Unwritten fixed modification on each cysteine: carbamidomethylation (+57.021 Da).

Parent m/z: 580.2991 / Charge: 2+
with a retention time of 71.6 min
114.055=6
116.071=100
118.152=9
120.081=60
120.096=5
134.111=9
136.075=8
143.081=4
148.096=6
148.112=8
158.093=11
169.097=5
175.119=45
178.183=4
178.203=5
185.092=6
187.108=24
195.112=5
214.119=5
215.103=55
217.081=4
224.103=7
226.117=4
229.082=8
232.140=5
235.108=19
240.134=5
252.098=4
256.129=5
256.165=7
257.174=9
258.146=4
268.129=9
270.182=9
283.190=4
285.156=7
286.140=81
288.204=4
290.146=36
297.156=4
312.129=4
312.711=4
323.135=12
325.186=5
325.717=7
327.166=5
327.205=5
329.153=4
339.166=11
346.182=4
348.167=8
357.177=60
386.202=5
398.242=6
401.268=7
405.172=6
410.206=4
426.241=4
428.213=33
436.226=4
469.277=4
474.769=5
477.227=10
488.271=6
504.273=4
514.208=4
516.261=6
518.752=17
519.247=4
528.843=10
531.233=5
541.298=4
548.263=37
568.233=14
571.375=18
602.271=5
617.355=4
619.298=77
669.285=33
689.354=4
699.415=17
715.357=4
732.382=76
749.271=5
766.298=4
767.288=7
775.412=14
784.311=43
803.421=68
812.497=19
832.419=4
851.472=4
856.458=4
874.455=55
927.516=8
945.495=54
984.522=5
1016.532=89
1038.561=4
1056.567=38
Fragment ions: 175.119 [y1 +R]; 232.140 [y2 +G]; 346.182 [y3 +N]; 477.227 [y4 +M]; 548.263 [y5 +A]; 619.298 [y6 +A]; 732.382 [y7 +L]; 803.421 [y8 +A]; 874.455 [y9 +A]; 945.495 [y10 +A]; 1016.532 [y11 +A]; 215.103 [b2 +[Dimethyl]-DA]; 286.140 [b3 +A]; 357.177 [b4 +A]; 428.213 [b5 +A]; 541.298 [b6 +L]; 158.093 [y1-NH3]; 329.153 [y3-NH3]; 531.233 [y5-NH3]; 602.271 [y6-NH3]; 715.357 [y7-NH3]; 268.129 [b3-H2O]; 339.166 [b4-H2O]; 410.206 [b5-H2O]; 116.071 [a1]; 187.108 [a2]; 258.146 [a3]; 143.081 [internal-AA]; 214.119 [internal-AAA]; 256.165 [internal-AAL]; 285.156 [internal-AAAA]; 327.205 [internal-AAAL]
Assignment: [Dimethyl]-DAAAALAAMNGR (strong)
Modified residues: dimethylation on the N-terminus
Mass error: +1.8 ppm
Backbone bonds with an ion: 11 of 11
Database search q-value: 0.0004
Precursor neutral mass: 1158.584 Da
Order not shown by the fragments: none

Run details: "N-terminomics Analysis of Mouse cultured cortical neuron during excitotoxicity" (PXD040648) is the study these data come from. The biological source of the sample is Mus musculus. Conditions of this sample: strain: C57BL/6; material: primary cortical neurons (embryonic, 7 days in vitro); medium: neurobasal medium with B27; extract: N-terminal peptide enrichment (TAILS); fraction: fraction 1. Proteolysis was carried out with trypsin. The measurements used LTQ Orbitrap as the mass spectrometer and HCD for fragmentation.